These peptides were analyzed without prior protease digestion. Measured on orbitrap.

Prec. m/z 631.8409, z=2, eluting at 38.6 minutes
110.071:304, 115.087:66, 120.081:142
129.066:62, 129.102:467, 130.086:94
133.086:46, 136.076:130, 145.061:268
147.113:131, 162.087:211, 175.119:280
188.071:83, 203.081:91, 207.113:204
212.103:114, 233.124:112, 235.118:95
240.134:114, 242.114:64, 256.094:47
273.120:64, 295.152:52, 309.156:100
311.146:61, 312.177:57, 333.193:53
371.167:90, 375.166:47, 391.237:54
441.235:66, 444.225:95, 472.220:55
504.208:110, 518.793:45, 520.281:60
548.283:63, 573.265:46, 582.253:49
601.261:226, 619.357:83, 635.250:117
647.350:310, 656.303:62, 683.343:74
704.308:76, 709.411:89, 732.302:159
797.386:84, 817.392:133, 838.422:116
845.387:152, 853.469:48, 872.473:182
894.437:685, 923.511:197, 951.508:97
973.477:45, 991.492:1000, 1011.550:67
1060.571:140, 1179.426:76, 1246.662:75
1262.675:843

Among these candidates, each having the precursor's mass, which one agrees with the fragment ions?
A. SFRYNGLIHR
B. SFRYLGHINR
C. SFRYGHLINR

Answer: A
Looking at matched b and y ions, we get 6 for A, 3 for B and 3 for C.

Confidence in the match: near certain
Assignments: 1262.675 is precursor; 110.071 is imm. H; 175.119 is y1; 207.113 is a2; 923.511 is a8; 872.473 is y7; 120.081 is imm. F; 136.076 is imm. Y; 838.422 is b7; 951.508 is b8; 709.411 is y6; 1011.550 is y8-NH3; 312.177 is y2; 295.152 is y2-NH3
Likely interfering peptide: SGQPPNYEMLK (2+), giving 145.061 is b2; 147.113 is y1; 273.120 is b3; 391.237 is y3; 520.281 is y4; 683.343 is y5; 797.386 is y6; 894.437 is y7; 991.492 is y8